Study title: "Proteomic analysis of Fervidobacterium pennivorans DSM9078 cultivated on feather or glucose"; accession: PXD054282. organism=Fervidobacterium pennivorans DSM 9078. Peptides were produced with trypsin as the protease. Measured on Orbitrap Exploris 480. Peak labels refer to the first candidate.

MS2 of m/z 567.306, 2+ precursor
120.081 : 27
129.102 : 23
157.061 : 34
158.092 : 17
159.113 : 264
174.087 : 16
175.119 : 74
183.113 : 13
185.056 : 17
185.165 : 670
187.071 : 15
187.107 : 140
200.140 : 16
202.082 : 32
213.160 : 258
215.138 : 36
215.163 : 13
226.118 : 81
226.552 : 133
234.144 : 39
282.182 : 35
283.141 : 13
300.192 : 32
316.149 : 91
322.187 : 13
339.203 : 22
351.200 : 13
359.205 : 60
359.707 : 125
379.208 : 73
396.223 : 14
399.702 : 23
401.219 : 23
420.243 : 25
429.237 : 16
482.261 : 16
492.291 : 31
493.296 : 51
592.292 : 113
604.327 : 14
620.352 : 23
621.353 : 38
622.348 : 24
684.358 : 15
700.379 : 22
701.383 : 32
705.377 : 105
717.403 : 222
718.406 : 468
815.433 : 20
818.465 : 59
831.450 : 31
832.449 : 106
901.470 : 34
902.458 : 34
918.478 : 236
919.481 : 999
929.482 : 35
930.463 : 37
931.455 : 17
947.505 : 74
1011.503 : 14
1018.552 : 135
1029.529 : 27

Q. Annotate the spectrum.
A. {"a2": 159.113, "b2": 187.107, "y6": 592.292, "y7": 705.377, "b3": 316.149, "y9": 947.505, "y8": 818.465, "y2": 234.144, "y9-H2O": 929.482, "y4": 420.243, "y1-H2O": 129.102, "y8-NH3^2+": 401.219, "b4": 429.237}

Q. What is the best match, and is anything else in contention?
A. SVEILGDSVSK [very strong]
Probably mixed in: IVSNPQLGFR (2+, m/z 565.82): y1 175.119, b2 213.160, b3 300.192, y2 322.187, y3 379.208, y4 492.291, y5 620.352, y6 717.403, y7 831.450, y8 918.478